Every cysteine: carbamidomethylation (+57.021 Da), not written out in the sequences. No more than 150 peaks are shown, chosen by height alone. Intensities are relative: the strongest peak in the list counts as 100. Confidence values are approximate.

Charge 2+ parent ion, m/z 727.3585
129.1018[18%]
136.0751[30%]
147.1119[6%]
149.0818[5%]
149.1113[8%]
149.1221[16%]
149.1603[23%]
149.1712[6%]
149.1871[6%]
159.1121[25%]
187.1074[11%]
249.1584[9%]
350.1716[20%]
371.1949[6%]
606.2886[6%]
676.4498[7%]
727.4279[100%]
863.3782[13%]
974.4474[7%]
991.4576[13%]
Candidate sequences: {"SVYIKPCHYSSL": 0.90}
Molecular formula: C66H100N16O19S | Mass error: -3.2 ppm | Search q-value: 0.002 | Protein: Cell cycle progression protein 1 (CCPG1, Q9ULG6) | Precursor neutral mass: 1452.702 Da | Residues the ladder does not order: S1-V2, P6-C7, H8-L12
Peak identities:
ion	m/z
imm Y	136.0751
a2	159.1121
b2	187.1074
b3	350.1716
y5	606.2886
y7	863.3782
y8-17	974.4474
y8	991.4576

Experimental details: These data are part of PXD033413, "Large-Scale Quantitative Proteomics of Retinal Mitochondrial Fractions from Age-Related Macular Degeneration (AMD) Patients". Species sampled: Homo sapiens. Sample conditions: material: retinal pigment epithelium, organelle-enriched fraction; clinical group: no AMD (Minnesota Grading System stage 1). Digestion: trypsin. The experiment used Orbitrap Fusion Lumos as its mass spectrometer.